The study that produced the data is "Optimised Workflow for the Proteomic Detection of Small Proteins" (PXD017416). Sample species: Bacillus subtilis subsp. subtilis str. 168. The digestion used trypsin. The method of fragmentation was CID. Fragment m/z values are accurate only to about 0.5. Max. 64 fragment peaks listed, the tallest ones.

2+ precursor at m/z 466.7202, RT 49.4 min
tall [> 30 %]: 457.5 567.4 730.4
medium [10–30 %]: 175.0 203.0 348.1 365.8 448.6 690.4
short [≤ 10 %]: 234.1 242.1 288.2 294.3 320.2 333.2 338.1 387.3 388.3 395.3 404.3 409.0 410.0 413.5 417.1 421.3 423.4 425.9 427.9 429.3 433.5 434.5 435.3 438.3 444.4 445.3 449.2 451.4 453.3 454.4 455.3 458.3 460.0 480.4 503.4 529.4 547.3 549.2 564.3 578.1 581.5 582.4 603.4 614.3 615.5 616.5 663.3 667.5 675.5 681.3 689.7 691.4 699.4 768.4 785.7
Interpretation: DSYSFVSK
Estimated confidence: 0.99
Lower-ranked matches: n/a
Mods: none; Theoretical neutral mass: 931.4287 Da; Share of listed intensity explained: 61%; Cleavages seen: 5 of 7; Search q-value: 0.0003; From protein: Diaminopimelate decarboxylase (lysA, P23630); Protein positions: 234-241; Protein's organism: Bacillus subtilis; Order not shown by the fragments: D1-S2, S7-K8
Ions assigned: {"175.0": "a2", "203.0": "b2", "234.1": "y2", "333.2": "y3", "338.1": "a3", "348.1": "b3-H2O", "365.8": "y6 2+", "453.3": "b4", "457.5": "precursor-H2O 2+", "480.4": "y4", "567.4": "y5", "681.3": "b6-H2O", "699.4": "b6", "730.4": "y6", "768.4": "b7-H2O"}